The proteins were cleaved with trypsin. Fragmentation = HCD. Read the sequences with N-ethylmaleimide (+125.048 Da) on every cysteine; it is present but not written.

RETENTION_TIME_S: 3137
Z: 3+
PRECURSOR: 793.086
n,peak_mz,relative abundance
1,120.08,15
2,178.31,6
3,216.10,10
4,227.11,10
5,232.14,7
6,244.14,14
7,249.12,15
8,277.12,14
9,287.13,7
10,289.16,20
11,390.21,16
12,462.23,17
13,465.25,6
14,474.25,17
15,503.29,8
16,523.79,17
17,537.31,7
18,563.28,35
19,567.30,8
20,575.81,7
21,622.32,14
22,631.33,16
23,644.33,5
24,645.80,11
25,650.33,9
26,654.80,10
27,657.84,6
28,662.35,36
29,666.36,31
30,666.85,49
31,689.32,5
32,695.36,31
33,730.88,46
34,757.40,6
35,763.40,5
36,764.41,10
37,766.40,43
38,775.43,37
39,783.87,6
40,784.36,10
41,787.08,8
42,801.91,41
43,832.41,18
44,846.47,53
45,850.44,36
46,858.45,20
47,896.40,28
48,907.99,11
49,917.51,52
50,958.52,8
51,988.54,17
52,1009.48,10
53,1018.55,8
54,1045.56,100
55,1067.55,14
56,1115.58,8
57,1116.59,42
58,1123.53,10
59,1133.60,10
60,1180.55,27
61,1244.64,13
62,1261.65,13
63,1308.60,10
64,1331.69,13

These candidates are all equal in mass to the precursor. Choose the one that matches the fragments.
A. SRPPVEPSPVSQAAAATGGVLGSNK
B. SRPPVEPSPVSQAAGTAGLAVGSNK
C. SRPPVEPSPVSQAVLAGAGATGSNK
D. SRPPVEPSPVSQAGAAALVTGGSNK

D, i.e. SRPPVEPSPVSQAGAAALVTGGSNK. Matches (b and y ions) = 18 for A, 20 for B, 18 for C and 30 for D.

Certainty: secure
Annotated peaks:
int(SQ)	216.10
b2-NH3	227.11
b2	244.14
int(SQA)	287.13
y5	462.23
b9-H2O(2+)	465.25
b9(2+)	474.25
b10(2+)	523.79
b5	537.31
y6	563.28
b11(2+)	567.30
b12-H2O(2+)	622.32
b12(2+)	631.33
y7-H2O	644.33
b13-H2O(2+)	657.84
y7	662.35
b6	666.36
b13(2+)	666.85
b14(2+)	695.36
b15(2+)	730.88
b16-H2O(2+)	757.40
y17(2+)	764.41
b16(2+)	766.40
y8	775.43
prec-H2O(3+)	787.08
b17(2+)	801.91
y9	846.47
b8	850.44
b18(2+)	858.45
b19(2+)	907.99
y10	917.51
b20(2+)	958.52
y11	988.54
y12	1045.56
y23(2+)	1067.55
b11-H2O	1115.58
y13	1116.59
b11	1133.60
b12	1261.65
y15	1331.69